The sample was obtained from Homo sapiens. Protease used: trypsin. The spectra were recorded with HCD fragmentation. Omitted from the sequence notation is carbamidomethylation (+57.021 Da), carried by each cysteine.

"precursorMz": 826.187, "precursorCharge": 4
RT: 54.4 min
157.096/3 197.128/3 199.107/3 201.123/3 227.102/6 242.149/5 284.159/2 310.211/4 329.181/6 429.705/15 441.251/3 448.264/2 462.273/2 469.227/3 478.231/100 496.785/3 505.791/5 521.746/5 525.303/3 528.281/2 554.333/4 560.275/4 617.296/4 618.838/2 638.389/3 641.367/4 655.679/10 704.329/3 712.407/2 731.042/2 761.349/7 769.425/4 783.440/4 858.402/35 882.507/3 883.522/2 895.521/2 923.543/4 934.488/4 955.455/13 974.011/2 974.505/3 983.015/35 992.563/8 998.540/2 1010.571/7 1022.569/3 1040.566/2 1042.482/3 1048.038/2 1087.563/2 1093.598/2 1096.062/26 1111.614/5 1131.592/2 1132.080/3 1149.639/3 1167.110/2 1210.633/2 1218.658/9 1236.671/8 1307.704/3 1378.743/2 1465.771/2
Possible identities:
- GALSPVLMLSAAPEPPPRPPPALSPPGSGPGSGSR [99%]
PTMs: none | Formula: C146H237N41O44S | Matched intensity: 79% | Protein match: Tetratricopeptide repeat protein 9B (TTC9B, Q8N6N2) | Protein positions: 4-38 | Species: Homo sapiens
Annotation: y6 = 560.28, y7 +G = 617.30, y8 +S = 704.33, y9 +G = 761.35, y10 +P = 858.40, y10++ = 429.71, y11 +P = 955.46, y11++ = 478.23, y12 +S = 1042.48, y12++ = 521.75, y20++ = 934.49, y21++ +P = 983.02, y21+++ = 655.68, y23++ +PE = 1096.06, y23+++ = 731.04, b3 +GAL = 242.15, b4 +S = 329.18, b6 +PV = 525.30, b7 +L = 638.39, b8 +M = 769.43, b9 +L = 882.51, b12 +SAA = 1111.61, y11-H2O++ = 469.23, y21-H2O++ = 974.01, y21-NH3++ = 974.51, b11-H2O = 1022.57, b12-H2O = 1093.60, PV internal = 197.13, PE-CO internal = 199.11, LS internal = 201.12, PE internal = 227.10, SPV internal = 284.16, PVL internal = 310.21, PVLM internal = 441.25, PPPR internal = 448.26, PVLML internal = 554.33, PVLMLS internal = 641.37